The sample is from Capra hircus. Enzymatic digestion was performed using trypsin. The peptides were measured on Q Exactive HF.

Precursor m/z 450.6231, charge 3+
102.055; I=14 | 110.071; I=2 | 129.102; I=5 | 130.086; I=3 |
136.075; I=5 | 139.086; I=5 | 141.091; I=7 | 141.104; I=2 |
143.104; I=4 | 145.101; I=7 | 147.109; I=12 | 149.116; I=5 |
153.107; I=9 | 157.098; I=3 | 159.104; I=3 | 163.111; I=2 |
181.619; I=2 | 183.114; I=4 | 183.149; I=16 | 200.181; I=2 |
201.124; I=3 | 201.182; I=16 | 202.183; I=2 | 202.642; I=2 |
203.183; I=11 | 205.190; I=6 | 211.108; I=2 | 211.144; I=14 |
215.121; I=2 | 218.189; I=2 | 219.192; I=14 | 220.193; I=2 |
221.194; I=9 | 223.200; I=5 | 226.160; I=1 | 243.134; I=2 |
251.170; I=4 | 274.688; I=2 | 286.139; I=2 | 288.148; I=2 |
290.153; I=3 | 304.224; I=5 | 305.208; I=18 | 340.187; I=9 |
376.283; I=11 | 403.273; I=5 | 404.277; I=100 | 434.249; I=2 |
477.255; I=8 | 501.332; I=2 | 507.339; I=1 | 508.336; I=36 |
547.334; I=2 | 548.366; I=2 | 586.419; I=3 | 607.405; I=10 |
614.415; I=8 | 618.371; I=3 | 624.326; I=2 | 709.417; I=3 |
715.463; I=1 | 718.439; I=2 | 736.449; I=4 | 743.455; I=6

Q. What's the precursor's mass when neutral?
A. (m/z − 1.00728) × 3 = 1348.847 Da.

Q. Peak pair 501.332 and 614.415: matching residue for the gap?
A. The residue mass of leucine or isoleucine (L/I) is 113.084, which matches the gap of 113.083.

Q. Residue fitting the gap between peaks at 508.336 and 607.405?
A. Gap: 99.069 | Match: valine (V) | Residue mass: 99.068

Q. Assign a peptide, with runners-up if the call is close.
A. (itraq8)-VPLEVGK(itraq8)
Assignment confidence: secure

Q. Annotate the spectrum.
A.
immonium E	102.055
y1^2	226.160
internal EVG	286.139
whole tag	305.208
internal PLE	340.187
a1	376.283
b1	404.277
b2	501.332
y2	508.336
a3	586.419
y3	607.405
b3	614.415
a4	715.463
y4-H2O	718.439
y4	736.449
b4	743.455

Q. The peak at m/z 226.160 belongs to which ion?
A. The ion observed at m/z 226.160 is y1^2. It represents the last residue (K), charge 2+.

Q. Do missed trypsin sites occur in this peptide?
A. The peptide contains none.

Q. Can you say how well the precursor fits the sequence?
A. The m/z calculates to 450.6253, so the error is -4.8 ppm.